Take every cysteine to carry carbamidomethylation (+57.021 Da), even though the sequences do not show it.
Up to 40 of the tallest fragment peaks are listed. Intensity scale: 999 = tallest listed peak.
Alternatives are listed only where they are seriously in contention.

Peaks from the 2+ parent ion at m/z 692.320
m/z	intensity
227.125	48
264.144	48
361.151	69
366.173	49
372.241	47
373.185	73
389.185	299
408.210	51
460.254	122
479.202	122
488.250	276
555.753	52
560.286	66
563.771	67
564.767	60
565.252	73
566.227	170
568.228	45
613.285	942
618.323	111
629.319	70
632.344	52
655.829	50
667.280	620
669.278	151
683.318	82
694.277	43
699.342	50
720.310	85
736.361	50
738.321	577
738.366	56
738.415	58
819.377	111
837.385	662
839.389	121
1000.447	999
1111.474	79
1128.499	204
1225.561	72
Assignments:
- y4, 479.20
- y5, 566.23
- y6, 667.28
- y7, 738.32
- y8, 837.39
- y9, 1000.45
- y10, 1128.50
- y11, 1225.56
- y11 2+, 613.29
- y7-H2O, 720.31
- y7-NH3 2+, 361.15
- y8-H2O, 819.38
- y10-NH3, 1111.47
- y10-H2O 2+, 555.75
- b4-H2O, 366.17
- b7-H2O, 699.34
- p-H2O 2+, 683.32
- int. PQYV, 488.25
Likeliest peptide: SAPQYVATSGSCR (confidence 99%)
Monoisotopic mass: 1382.6249 Da | Bond coverage: 8 of 12 | Source protein: Ectonucleotide pyrophosphatase/phosphodiesterase 2 (enpp2, A0A8D0CTZ1) | Protein positions: 47-59 | Precursor neutral mass: 1382.625 Da | Order taken from the database: S1-A2, G10-R13

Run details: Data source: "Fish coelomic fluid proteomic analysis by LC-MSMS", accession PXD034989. Proteolytic enzyme: trypsin. Instrument used: timsTOF Pro.